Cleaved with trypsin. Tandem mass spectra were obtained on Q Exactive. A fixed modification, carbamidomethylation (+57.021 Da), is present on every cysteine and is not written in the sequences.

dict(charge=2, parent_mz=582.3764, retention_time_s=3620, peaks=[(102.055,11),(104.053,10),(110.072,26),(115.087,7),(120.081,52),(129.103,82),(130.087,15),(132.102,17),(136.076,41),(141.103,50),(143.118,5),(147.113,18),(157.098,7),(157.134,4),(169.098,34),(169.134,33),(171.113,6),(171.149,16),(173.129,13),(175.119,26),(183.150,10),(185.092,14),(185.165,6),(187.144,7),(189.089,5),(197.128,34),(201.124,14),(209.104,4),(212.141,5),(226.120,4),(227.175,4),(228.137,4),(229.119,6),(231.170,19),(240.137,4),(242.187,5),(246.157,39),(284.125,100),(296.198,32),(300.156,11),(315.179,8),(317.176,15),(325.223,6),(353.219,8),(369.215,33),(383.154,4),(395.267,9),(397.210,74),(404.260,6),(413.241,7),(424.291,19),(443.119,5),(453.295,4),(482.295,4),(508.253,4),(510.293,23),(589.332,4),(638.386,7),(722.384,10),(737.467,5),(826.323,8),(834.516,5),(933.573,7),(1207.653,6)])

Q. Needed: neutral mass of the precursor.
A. With 1.00728 as the proton mass, (m/z − 1.00728) × 2 = 1162.738 Da.

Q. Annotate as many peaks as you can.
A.
ion	m/z
y1	132.102
y2	231.170
b2	169.098
b3	284.125
b4	397.210
b5	510.293
b6	638.386
b8	834.516
b9	933.573
a2	141.103
a4	369.215
a5	482.295
int PVV	296.198
int ADL	300.156
int KPV	325.223
int PVVV	395.267
int ADLI	413.241
int KPVV	424.291

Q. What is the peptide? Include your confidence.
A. PADLIKPVVVI
Est. probability: 0.99